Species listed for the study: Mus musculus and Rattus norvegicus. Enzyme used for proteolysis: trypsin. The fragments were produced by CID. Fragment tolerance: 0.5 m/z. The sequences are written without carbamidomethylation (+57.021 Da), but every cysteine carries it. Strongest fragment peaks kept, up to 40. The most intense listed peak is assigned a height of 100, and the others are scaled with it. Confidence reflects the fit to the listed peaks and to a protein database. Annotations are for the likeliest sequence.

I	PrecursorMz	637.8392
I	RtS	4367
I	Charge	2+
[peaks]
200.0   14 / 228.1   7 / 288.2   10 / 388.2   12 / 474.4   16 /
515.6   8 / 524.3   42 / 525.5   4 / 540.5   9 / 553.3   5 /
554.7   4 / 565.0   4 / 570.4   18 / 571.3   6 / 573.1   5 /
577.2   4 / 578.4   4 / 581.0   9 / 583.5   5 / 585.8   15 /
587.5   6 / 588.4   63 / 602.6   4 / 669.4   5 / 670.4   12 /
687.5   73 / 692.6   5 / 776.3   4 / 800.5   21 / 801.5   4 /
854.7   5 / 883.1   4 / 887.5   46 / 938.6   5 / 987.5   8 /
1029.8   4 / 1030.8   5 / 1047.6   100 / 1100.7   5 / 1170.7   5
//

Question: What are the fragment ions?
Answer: y2 +LR = 288.2, y3 +W = 474.4, y4 +N = 588.4, y5 +V = 687.5, y6 +L = 800.5, y7 +S = 887.5, y8 +C = 1047.6, y8++ = 524.3, y9++ +I = 581.0, b2 +NI = 228.1, b3 +C = 388.2, b8 = 987.5, b9 +L = 1100.7, y4-H2O or b5-H2O = 570.4, b6-NH3 or y5-NH3 = 670.4

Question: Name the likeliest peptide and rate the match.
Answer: NICSLVNWLR
How sure: 0.99
Also possible: none found

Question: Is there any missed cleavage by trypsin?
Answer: None present.

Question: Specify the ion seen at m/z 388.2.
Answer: The annotation at m/z 388.2 is b3, which stands for the first 3 residues (NIC), charge 1+.

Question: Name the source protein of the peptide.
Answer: Leucine-rich repeat transmembrane neuronal protein 3 (Lrrtm3, Q8BZ81, Mus musculus), residues 319 to 328.

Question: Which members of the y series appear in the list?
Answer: y2, y3, y4, y5, y6, y7, y8 and y9.